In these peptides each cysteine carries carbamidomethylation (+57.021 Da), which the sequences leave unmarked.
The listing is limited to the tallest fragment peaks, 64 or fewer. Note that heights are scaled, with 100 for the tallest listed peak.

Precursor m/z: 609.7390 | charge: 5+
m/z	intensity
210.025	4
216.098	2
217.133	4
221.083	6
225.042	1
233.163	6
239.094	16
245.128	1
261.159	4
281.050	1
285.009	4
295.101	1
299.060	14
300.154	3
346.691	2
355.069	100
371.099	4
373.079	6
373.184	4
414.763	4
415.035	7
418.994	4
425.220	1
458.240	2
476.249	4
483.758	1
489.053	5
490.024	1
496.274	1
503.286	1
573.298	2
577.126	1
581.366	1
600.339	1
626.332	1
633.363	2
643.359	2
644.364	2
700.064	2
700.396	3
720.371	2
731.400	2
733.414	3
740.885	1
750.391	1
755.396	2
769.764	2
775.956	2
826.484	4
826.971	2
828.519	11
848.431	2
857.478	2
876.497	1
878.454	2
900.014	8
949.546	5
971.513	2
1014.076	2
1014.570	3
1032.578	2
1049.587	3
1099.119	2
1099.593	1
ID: FLSQPFQVAEVFTGHMGKLVPLKETIK (90%)
Formula: C143H226N34O37S; Share of listed intensity explained: 27%; Precursor neutral mass: 3043.659 Da; Order not shown by the fragments: F1-L2, S3-Q4, G14-V20, P21-K27
Explained peaks: 828.519 (y7), 414.763 (y7++), 775.956 (y14++), 826.484 (y15++), 900.014 (y16++), 600.339 (y16+++), 949.546 (y17++), 633.363 (y17+++), 1014.076 (y18++), 1049.587 (y19++), 700.064 (y19+++), 1099.119 (y20++), 261.159 (b2), 476.249 (b4), 573.298 (b5), 720.371 (b6), 848.431 (b7), 458.240 (b4-H2O), 233.163 (a2), 300.154 (int VAE), 373.184 (int QPF), 700.396 (y19+++ isotope), 1014.570 (y18++ isotope)

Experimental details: The study's record names Homo sapiens and Mus musculus. Digested with trypsin. Which instrument? Q Exactive.